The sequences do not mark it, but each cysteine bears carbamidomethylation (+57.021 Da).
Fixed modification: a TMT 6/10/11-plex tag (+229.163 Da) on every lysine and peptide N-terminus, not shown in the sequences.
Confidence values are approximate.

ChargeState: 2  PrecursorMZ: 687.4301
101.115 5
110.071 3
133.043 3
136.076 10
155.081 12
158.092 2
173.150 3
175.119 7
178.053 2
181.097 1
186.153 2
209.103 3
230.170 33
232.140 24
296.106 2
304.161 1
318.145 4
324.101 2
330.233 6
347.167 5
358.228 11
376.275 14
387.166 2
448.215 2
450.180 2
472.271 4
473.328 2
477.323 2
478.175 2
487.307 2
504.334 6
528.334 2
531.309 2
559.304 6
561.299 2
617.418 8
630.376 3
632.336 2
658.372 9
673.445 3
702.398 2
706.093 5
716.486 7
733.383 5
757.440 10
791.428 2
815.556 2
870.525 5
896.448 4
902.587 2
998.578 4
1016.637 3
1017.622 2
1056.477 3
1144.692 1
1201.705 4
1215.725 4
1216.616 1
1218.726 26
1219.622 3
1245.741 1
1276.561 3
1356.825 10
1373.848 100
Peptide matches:
  QNSVVLQK (confidence 99%)
PTMs: only the fixed ones; Monoisotopic mass: 1372.8444 Da; Precursor mass error: +0.9 ppm; Cleavages seen: 7 of 7; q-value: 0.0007; Protein's organism: Homo sapiens
Annotated peaks:
101.115 5 n/a
110.071 3 n/a
133.043 3 n/a
136.076 10 n/a
155.081 12 n/a
158.092 2 n/a
173.150 3 n/a
175.119 7 n/a
178.053 2 n/a
181.097 1 n/a
186.153 2 n/a
209.103 3 n/a
230.170 33 intact tag
232.140 24 n/a
296.106 2 n/a
304.161 1 n/a
318.145 4 n/a
324.101 2 n/a
330.233 6 a1
347.167 5 n/a
358.228 11 b1
376.275 14 y1
387.166 2 n/a
448.215 2 n/a
450.180 2 n/a
472.271 4 b2
473.328 2 n/a
477.323 2 n/a
478.175 2 n/a
487.307 2 y2-NH3
504.334 6 y2
528.334 2 n/a
531.309 2 a3
559.304 6 b3
561.299 2 n/a
617.418 8 y3
630.376 3 a4
632.336 2 n/a
658.372 9 b4
673.445 3 n/a
702.398 2 n/a
706.093 5 n/a
716.486 7 y4
733.383 5 n/a
757.440 10 b5
791.428 2 n/a
815.556 2 y5
870.525 5 b6
896.448 4 n/a
902.587 2 y6
998.578 4 b7
1016.637 3 y7
1017.622 2 n/a
1056.477 3 n/a
1144.692 1 n/a
1201.705 4 n/a
1215.725 4 n/a
1216.616 1 n/a
1218.726 26 n/a
1219.622 3 n/a
1245.741 1 n/a
1276.561 3 n/a
1356.825 10 n/a
1373.848 100 precursor

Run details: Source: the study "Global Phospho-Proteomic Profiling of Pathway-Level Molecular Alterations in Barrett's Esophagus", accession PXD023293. Organism of origin: Homo sapiens. Sample details: material: esophageal biopsy; multiplexed: Barrett's esophagus, paired adjacent normal and non-Barrett's control biopsies. Proteins were subjected to digestion with trypsin. Source instrument: Q Exactive HF-X. Where isotope peaks gave a fragment's charge, it was converted to its singly charged m/z.